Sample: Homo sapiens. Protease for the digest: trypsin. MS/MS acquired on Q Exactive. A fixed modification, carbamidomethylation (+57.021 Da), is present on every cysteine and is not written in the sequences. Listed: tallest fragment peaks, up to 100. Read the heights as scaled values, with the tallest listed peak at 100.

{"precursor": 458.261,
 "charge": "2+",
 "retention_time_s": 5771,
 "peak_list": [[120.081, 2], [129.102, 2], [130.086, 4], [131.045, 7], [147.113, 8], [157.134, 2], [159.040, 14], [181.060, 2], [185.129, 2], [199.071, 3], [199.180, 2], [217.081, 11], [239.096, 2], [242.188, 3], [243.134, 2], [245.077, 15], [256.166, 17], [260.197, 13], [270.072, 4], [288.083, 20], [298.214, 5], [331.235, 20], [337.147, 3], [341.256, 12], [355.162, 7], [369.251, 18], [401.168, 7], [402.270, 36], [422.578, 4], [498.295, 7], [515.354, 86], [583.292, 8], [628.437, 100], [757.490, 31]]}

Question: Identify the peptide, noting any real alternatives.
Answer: [+43.0058]-DELLAAIK
Confidence: good, 90%
Other possibilities: none

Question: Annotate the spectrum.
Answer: y6 628.437 | y5 515.354 | y4 402.270 | y3 331.235 | b2 288.083 | internal-LLAA 369.251 | internal-LAA 256.166 | b1 159.040 | y2 260.197 | y1 147.113 | a1 131.045 | b3 401.168 | internal-LLA 298.214 | b2-H2O 270.072 | y1-NH3 130.086 | y2-H2O 242.188 | internal-LA 185.129 | internal-LA-CO 157.134 | internal-EL 243.134 | y1-H2O 129.102

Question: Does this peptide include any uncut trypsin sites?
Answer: There are none.

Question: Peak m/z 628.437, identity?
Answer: That peak, m/z 628.437, is y6: the last 6 residues (LLAAIK), charge 1+.

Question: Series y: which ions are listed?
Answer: y1, y2, y3, y4, y5 and y6.